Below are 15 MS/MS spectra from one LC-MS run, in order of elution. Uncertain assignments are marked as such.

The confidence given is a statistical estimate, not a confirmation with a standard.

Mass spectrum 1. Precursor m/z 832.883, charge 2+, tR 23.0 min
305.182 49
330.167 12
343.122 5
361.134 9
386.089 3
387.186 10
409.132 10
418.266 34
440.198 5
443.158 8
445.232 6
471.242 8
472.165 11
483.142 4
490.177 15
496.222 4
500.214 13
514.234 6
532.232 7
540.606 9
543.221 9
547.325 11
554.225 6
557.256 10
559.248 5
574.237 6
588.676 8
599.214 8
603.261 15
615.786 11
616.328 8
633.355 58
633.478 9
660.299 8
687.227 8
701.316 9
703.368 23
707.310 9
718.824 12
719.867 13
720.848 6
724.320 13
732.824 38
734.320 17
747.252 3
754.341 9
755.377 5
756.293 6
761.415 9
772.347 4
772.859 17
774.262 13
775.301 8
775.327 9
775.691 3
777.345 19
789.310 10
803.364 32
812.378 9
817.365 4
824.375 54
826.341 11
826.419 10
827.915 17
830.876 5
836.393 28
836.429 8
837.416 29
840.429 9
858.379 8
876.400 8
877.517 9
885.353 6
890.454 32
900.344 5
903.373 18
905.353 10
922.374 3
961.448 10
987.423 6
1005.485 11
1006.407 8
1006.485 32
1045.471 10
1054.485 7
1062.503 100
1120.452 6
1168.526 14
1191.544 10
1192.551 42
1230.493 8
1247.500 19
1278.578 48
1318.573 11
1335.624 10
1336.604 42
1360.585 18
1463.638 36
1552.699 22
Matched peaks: [(305.182, "y3+"), (418.266, "y4+"), (633.355, "y6+"), (761.415, "y7+"), (890.454, "y8+"), (1005.485, "y9+"), (1062.503, "y10+"), (1191.544, "y11+"), (1278.578, "y12+"), (732.824, "y14++"), (330.167, "b3+"), (387.186, "b4+"), (603.261, "b6+"), (1247.500, "b12+"), (1360.585, "b13+"), (616.328, "y6-NH3+"), (1045.471, "y10-NH3+"), (1318.573, "y13-NH3+"), (824.375, "p-NH3++"), (361.134, "internal-SEGS")]
Rank 1: ISEGSEGDEQSQITGK
Assignment confidence: very strong
Alternatives: none close
Calculated mass: 1663.7537 Da
Bond coverage: 11 of 15
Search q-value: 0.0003
Residues whose order the peaks leave open: I1-S2, S11-Q12, T14-K16

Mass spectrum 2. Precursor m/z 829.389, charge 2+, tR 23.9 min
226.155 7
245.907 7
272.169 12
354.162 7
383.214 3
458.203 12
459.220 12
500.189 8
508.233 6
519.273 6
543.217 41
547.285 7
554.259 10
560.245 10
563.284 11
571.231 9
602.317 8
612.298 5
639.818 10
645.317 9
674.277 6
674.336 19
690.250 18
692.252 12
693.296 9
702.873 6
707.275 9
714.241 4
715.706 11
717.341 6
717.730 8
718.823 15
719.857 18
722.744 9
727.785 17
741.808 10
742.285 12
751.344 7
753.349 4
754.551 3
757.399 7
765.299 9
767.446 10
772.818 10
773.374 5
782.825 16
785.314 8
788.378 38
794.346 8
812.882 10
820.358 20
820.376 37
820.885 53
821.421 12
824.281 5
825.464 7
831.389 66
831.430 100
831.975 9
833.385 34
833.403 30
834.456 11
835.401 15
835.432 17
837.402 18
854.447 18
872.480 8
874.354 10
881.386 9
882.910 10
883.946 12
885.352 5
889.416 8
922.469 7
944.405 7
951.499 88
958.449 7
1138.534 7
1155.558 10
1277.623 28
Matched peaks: [(757.399, "y7+"), (854.447, "y8+"), (951.499, "y9+"), (1155.558, "y11+"), (560.245, "b5+"), (707.275, "b6+"), (1138.534, "y11-NH3+"), (543.217, "b5-NH3+"), (690.250, "b6-NH3+"), (820.885, "p-NH3++")]
Rank 1: QPNYGM[Oxidation]PPPGSQVNR
Assignment confidence: strong
Alternatives: none close
Calculated mass: 1656.7678 Da
Bond coverage: 5 of 14
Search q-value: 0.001
Residues whose order the peaks leave open: Q1-Y4, P9-R15

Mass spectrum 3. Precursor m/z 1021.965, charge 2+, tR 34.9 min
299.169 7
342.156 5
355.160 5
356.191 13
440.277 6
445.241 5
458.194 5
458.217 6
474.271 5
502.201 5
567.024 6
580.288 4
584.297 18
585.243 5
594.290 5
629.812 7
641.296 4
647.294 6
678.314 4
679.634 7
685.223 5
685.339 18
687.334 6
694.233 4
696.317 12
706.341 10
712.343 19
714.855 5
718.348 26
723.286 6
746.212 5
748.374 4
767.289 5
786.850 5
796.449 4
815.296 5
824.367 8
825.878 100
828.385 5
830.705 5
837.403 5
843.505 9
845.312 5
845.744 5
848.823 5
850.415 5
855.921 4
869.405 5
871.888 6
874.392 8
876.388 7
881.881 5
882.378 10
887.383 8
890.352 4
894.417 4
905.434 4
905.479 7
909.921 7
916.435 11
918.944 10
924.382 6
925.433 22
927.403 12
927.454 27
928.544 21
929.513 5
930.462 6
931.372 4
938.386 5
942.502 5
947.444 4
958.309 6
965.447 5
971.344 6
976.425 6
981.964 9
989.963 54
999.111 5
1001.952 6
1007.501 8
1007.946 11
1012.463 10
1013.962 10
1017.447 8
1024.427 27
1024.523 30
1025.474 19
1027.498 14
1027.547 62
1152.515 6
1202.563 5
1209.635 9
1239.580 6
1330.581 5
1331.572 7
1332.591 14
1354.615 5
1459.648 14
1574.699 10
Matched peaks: [(474.271, "y4+"), (976.425, "y8+"), (1330.581, "y12+"), (1459.648, "y13+"), (299.169, "b3+"), (356.191, "b4+"), (584.297, "b6+"), (925.433, "b9+"), (887.383, "y7-H2O+"), (696.317, "b7-NH3+"), (989.963, "p-CH4SO++")]
Rank 1: NALGIDEPDAAAM[Oxidation]HM[Oxidation]EIGR
Assignment confidence: strong
Alternatives: none close
Calculated mass: 2041.9197 Da
Bond coverage: 7 of 18
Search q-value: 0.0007
Residues whose order the peaks leave open: N1-L3, I5-D6, P8-D9, A12-M15, E16-R19

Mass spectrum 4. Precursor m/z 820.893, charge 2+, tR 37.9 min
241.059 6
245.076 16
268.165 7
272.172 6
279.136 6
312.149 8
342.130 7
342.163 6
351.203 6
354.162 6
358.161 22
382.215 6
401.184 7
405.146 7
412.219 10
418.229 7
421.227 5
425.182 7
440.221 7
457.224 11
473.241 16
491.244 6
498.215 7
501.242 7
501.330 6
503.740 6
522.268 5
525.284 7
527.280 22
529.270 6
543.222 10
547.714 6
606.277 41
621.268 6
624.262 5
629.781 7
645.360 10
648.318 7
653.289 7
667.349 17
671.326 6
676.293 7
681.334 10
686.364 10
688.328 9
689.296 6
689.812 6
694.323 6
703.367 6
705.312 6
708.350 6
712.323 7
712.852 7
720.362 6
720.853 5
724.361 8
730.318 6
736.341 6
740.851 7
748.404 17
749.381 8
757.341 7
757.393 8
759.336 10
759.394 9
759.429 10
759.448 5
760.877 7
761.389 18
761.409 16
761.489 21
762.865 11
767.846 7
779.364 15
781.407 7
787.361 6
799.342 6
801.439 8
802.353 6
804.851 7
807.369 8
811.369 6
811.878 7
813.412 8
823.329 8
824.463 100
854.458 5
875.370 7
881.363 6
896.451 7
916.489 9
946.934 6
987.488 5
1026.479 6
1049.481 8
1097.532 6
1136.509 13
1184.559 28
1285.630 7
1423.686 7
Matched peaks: [(667.349, "y5+"), (896.451, "y8+"), (1097.532, "y10+"), (1184.559, "y11+"), (245.076, "b2+"), (358.161, "b3+"), (457.224, "b4+"), (440.221, "y8-NH3++"), (799.342, "b8-NH3+"), (811.878, "p-H2O++")]
Rank 1: DEIVSNSASAPM[Oxidation]YLK
Assignment confidence: strong
Alternatives: none close
Calculated mass: 1639.7763 Da
Bond coverage: 6 of 14
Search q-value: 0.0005
Residues whose order the peaks leave open: D1-E2, N6-S7, A8-A10, P11-K15

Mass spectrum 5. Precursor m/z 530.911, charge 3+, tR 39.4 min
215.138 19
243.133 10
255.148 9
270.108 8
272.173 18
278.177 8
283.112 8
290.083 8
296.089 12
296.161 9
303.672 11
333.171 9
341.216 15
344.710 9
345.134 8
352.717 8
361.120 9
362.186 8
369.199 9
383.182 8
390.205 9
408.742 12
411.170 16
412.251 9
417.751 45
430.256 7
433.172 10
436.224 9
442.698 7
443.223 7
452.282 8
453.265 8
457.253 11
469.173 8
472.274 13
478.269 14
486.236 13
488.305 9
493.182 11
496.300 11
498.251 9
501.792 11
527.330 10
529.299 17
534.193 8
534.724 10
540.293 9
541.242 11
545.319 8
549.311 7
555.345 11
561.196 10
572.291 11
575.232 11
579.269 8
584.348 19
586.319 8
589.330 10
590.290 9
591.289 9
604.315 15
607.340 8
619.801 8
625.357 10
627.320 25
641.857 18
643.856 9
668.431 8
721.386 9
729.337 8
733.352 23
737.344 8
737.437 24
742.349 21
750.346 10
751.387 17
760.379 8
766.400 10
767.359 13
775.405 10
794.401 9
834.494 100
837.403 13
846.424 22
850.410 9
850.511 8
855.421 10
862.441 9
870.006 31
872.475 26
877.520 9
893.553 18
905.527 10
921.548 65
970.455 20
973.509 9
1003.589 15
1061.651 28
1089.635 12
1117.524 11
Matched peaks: [(540.293, "y4+"), (627.320, "y5+"), (742.349, "y6+"), (855.421, "y7+"), (970.455, "y8+"), (1117.524, "y9+"), (361.120, "b3+")]
Rank 1: AC[Carbamidomethyl]EIFDLDSEHVR
Assignment confidence: strong
Alternatives: none close
Calculated mass: 1589.7144 Da
Bond coverage: 7 of 12
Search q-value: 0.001
Residues whose order the peaks leave open: A1-E3, E10-R13

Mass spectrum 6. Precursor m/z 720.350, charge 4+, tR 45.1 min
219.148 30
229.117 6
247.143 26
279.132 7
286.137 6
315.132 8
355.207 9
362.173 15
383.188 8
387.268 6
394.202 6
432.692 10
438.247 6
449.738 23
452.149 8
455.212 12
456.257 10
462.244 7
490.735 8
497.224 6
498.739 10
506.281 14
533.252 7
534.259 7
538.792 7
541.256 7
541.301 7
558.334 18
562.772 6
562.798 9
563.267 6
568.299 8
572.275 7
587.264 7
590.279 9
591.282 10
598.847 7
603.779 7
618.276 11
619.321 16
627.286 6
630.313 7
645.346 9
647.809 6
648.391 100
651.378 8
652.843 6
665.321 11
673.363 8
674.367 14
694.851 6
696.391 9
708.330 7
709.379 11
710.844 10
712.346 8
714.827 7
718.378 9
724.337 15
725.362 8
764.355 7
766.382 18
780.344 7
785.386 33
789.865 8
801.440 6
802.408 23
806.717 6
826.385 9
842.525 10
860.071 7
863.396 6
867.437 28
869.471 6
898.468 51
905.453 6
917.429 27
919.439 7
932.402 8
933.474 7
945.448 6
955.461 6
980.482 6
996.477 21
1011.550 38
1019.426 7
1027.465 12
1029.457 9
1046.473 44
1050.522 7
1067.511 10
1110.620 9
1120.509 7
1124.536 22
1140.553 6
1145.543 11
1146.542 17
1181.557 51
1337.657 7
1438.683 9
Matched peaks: [(355.207, "y3+"), (456.257, "y4+"), (619.321, "y5+"), (766.382, "y6+"), (867.437, "y7+"), (996.477, "y8+"), (498.739, "y8++"), (1067.511, "y9+"), (534.259, "y9++"), (1124.536, "y10+"), (562.772, "y10++"), (1181.557, "y11+"), (591.282, "y11++"), (1337.657, "y13+"), (1438.683, "y14+"), (806.717, "y24+++"), (247.143, "b2+"), (438.247, "y4-H2O+"), (710.844, "y14-H2O++"), (219.148, "a2+"), (315.132, "internal-GGAE"), (362.173, "internal-FVD")]
Rank 1: VFVDPGGSHC[Carbamidomethyl]IATVTGVGGAETFYTHAK
Assignment confidence: strong
Alternatives: none close
Calculated mass: 2877.3756 Da
Bond coverage: 13 of 27
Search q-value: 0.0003
Residues whose order the peaks leave open: V1-F2, V3-D4, P5-V14, G16-V17, H26-K28

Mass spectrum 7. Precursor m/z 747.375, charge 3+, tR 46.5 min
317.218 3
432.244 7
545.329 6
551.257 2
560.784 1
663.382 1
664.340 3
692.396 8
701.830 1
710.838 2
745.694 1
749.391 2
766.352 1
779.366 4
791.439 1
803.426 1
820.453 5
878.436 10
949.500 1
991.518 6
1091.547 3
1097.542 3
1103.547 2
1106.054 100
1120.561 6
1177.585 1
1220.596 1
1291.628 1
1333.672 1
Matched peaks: [(779.366, "y7+"), (991.518, "y9+"), (1177.585, "y10+"), (1120.561, "p++")]
Rank 1: GMEILEFSRWVLSASPFDR
Assignment confidence: weak
Alternatives: YEDEINKRTAAENEFVALK [very weak]

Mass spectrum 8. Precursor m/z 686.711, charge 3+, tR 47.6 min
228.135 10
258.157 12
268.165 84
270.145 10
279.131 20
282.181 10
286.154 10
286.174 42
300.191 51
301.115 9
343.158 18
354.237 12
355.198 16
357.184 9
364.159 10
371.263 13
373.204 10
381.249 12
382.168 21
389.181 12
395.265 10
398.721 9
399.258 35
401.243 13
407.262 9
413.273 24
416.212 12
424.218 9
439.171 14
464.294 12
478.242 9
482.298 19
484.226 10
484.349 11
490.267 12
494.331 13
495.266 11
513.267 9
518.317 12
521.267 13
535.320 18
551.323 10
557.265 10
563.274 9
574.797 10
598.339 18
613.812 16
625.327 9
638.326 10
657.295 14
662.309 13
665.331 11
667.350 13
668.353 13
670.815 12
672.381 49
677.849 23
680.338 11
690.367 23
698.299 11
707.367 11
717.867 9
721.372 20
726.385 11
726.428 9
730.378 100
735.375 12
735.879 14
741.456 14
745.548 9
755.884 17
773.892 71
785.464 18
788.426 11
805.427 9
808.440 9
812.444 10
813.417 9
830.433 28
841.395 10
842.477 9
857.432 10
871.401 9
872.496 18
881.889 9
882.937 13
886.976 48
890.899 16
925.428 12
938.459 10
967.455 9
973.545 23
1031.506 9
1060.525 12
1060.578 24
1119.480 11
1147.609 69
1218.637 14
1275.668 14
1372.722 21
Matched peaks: [(407.262, "y3+"), (535.320, "y4+"), (268.165, "y4++"), (672.381, "y5+"), (785.464, "y6+"), (872.496, "y7+"), (973.545, "y8+"), (1060.578, "y9+"), (1147.609, "y10+"), (1218.637, "y11+"), (1275.668, "y12+"), (638.326, "y12++"), (1372.722, "y13+"), (730.378, "y14++"), (773.892, "y15++"), (830.433, "y16++"), (886.976, "y17++"), (286.174, "b3+"), (399.258, "b4+"), (677.849, "y13-H2O++"), (721.372, "y14-H2O++"), (381.249, "b4-H2O+"), (494.331, "b5-H2O+"), (371.263, "a4+"), (282.181, "internal-SVL-H2O"), (300.191, "internal-SVL"), (413.273, "internal-SVLL")]
Rank 1: VSVLLSSPGASSTSIHQFLK
Assignment confidence: very strong
Alternatives: none close
Calculated mass: 2057.1157 Da
Bond coverage: 15 of 19
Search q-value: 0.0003
Residues whose order the peaks leave open: V1-V3, F18-K20

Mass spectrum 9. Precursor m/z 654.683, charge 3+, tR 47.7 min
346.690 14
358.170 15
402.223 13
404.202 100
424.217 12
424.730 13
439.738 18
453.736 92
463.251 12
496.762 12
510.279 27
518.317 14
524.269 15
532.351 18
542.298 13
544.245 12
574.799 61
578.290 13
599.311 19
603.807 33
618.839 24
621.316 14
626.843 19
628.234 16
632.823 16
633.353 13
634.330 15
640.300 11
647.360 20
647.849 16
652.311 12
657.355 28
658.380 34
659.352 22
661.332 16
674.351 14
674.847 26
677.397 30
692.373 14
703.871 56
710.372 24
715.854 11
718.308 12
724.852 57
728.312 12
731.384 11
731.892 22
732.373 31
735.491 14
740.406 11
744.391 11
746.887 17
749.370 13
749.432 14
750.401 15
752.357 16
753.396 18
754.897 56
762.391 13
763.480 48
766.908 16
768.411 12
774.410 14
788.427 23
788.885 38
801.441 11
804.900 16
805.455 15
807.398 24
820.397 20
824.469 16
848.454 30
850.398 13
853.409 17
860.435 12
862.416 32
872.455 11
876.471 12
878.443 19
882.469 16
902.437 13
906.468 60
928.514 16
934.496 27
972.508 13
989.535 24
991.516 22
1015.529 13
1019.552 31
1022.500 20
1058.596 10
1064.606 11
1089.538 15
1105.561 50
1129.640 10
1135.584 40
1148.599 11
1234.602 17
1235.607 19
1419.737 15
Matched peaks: [(749.370, "y6+"), (820.397, "y7+"), (1022.500, "y9+"), (1135.584, "y10+"), (674.847, "y12++"), (1419.737, "y13+"), (710.372, "y13++"), (766.908, "y14++"), (872.455, "y16-H2O++")]
Rank 1: SITQLANVLTTAEEDKTK
Assignment confidence: strong
Alternatives: none close
Calculated mass: 1961.0317 Da
Bond coverage: 7 of 17
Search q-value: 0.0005
Residues whose order the peaks leave open: S1-Q4, N7-V8, E13-K18

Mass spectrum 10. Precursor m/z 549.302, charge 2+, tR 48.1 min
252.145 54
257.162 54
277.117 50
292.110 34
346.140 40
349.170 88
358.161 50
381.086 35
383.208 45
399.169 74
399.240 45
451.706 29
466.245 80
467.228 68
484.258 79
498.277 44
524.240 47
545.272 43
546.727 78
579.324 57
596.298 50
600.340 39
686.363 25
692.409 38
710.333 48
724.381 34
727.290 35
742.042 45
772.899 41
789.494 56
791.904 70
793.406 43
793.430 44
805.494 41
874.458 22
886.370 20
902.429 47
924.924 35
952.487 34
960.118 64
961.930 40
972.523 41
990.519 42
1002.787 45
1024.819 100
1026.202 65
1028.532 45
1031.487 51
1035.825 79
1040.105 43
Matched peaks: [(466.245, "y4+"), (579.324, "y5+"), (692.409, "y6+"), (805.494, "y7+")]
Rank 1: EYLLLAGYR
Assignment confidence: strong
Alternatives: none close
Calculated mass: 1096.5917 Da
Bond coverage: 4 of 8
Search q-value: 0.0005
Residues whose order the peaks leave open: E1-Y2, A6-R9

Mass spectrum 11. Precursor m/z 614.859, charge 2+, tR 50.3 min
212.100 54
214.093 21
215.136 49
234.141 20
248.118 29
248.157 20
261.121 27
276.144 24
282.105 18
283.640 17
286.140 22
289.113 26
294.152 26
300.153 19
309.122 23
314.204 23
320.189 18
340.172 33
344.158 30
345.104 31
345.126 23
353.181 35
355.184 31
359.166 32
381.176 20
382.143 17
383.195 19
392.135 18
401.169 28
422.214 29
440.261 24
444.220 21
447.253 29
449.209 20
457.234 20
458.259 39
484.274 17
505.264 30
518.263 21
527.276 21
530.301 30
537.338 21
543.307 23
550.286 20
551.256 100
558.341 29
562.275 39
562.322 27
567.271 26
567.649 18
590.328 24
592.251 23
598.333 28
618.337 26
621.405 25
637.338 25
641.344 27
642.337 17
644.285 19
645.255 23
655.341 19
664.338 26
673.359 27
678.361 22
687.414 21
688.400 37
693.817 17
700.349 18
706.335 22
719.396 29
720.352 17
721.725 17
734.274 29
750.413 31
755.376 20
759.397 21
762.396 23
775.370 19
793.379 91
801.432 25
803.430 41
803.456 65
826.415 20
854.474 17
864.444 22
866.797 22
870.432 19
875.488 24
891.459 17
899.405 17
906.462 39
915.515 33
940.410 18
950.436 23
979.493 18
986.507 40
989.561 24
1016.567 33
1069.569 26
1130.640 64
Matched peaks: [(687.414, "y6+"), (915.515, "y8+"), (458.259, "y8++"), (1016.567, "y9+"), (314.204, "b3+")]
Rank 1: VLTLDQIEGLK
Assignment confidence: moderate
Alternatives: none close

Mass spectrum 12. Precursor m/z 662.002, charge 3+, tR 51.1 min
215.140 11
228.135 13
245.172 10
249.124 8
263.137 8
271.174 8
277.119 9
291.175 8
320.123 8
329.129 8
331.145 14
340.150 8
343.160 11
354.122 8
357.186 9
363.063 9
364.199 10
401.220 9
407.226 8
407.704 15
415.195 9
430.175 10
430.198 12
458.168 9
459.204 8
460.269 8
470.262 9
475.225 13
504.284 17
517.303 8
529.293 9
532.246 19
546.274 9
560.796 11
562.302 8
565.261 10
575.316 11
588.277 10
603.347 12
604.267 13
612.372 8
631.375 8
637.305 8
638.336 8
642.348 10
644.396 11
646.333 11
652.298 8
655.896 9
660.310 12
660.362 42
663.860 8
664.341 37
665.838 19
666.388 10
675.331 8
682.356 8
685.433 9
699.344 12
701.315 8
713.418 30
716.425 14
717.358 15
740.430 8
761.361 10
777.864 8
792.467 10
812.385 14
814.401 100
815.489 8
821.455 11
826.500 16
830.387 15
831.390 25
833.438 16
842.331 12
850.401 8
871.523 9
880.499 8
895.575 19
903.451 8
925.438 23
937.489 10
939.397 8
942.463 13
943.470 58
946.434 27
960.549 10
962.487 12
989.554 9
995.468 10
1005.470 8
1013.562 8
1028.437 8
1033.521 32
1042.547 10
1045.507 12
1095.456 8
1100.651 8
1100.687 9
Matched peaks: [(475.225, "y4+"), (604.267, "y5+"), (717.358, "y6+"), (814.401, "y7+"), (407.704, "y7++"), (942.463, "y8+"), (430.198, "b4+"), (830.387, "b8+"), (943.470, "b9+"), (1042.547, "b10+"), (699.344, "y6-H2O+"), (925.438, "y8-NH3+"), (812.385, "b8-H2O+"), (682.356, "b13-NH3++")]
Rank 1: ADKDSIEALVQPLENADR
Assignment confidence: strong
Alternatives: none close
Calculated mass: 1982.9909 Da
Bond coverage: 8 of 17
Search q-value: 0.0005
Residues whose order the peaks leave open: A1-D4, S5-A8, N15-R18

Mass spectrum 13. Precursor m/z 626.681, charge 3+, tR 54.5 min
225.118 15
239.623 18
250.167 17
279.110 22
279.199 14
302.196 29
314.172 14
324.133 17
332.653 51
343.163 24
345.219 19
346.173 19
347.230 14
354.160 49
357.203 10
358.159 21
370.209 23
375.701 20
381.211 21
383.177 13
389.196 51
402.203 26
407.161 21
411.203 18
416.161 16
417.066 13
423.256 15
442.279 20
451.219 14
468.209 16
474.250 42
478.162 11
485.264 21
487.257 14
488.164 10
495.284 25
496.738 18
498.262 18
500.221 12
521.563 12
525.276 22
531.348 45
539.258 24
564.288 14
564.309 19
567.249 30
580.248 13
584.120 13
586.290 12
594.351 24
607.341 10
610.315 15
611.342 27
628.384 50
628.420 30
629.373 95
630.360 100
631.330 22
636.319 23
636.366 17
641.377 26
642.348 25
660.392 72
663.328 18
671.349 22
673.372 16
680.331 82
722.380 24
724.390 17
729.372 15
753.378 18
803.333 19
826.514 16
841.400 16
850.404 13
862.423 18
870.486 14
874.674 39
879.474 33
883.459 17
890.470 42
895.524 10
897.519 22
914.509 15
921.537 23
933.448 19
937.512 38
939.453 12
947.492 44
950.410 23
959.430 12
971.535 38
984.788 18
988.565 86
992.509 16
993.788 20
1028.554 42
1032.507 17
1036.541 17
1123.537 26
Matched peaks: [(347.230, "y3+"), (531.348, "y5+"), (660.392, "y6+"), (988.565, "y9+"), (567.249, "b5+"), (680.331, "b6+"), (389.196, "b7++"), (890.470, "b8+"), (870.486, "y8-NH3+"), (971.535, "y9-NH3+"), (487.257, "b9-H2O++"), (539.258, "a5+")]
Rank 1: DKHADIPITNLEALLSK
Assignment confidence: strong
Alternatives: none close
Calculated mass: 1877.0258 Da
Bond coverage: 7 of 16
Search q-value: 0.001
Residues whose order the peaks leave open: D1-D5, T9-L11, A13-L14, L15-K17

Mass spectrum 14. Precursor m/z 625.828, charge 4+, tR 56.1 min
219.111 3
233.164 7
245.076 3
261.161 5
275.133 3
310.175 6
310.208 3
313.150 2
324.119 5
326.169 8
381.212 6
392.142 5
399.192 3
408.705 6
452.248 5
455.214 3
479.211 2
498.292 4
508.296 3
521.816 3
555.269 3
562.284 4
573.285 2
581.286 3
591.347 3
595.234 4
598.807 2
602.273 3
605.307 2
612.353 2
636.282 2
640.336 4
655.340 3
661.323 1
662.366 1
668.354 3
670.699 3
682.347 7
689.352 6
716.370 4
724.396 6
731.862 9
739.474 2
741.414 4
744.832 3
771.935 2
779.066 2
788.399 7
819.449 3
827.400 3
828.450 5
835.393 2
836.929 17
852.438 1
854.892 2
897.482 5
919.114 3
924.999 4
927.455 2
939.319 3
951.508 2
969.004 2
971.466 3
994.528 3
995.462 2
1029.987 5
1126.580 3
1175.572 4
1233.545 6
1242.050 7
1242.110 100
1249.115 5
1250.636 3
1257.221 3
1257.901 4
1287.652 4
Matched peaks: [(310.175, "y2+"), (381.212, "y3+"), (452.248, "y4+"), (1175.572, "y10+"), (731.862, "y13++"), (788.399, "y14++"), (836.929, "y15++"), (261.161, "b2+"), (602.273, "b5+"), (828.450, "b7+"), (233.164, "a2+")]
Rank 1: LFEDPLIPLSSIKDDDHLAAYK
Assignment confidence: strong
Alternatives: none close
Calculated mass: 2499.2897 Da
Bond coverage: 9 of 21
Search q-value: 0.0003
Residues whose order the peaks leave open: L1-F2, E3-P5, S10-I12, K13-L18, Y21-K22

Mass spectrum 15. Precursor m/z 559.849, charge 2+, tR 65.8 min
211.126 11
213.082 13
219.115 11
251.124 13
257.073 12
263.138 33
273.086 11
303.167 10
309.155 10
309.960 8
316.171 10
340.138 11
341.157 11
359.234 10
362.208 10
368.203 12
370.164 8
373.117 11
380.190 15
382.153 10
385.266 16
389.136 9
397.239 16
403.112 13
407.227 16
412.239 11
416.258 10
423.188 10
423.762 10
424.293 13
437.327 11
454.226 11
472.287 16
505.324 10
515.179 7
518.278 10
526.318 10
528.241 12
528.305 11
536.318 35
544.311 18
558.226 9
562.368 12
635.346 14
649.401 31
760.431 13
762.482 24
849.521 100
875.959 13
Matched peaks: [(536.318, "y4+"), (649.401, "y5+"), (762.482, "y6+"), (849.521, "y7+"), (416.258, "y7-H2O++"), (362.208, "internal-LTF")]
Rank 1: VGISILTFLR
Assignment confidence: strong
Alternatives: none close
Calculated mass: 1117.6859 Da
Bond coverage: 4 of 9
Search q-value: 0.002
Residues whose order the peaks leave open: V1-I3, T7-R10

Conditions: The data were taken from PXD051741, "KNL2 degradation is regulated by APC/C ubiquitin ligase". Species: Arabidopsis thaliana. Sample details: extract: IgG bead affinity purification, in-gel tryptic digest. Proteins were digested with trypsin. Instrument for these spectra: maXis.